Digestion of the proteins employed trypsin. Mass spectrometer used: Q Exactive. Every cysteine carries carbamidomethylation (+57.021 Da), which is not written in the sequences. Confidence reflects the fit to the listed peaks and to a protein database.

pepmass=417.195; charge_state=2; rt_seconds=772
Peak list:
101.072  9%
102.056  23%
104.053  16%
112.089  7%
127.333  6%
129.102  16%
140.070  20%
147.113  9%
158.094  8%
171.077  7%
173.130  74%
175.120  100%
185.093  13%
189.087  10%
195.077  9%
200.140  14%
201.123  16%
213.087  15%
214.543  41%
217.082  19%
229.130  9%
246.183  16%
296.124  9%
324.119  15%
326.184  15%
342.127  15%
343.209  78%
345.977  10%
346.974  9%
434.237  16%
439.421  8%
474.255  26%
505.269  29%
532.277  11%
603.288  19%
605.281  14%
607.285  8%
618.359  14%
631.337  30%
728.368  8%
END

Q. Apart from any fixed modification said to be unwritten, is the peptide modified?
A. No, there is none to report.

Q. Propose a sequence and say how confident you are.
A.
#1 ETEMPAR: 0.95

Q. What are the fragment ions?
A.
175.12	y1
343.21	y3
474.26	y4
102.06	a1
603.29	y5
104.05	M immonium
213.09	b2-H2O
342.13	b3-H2O
326.18	y3-NH3
229.13	y2-NH3
158.09	y1-NH3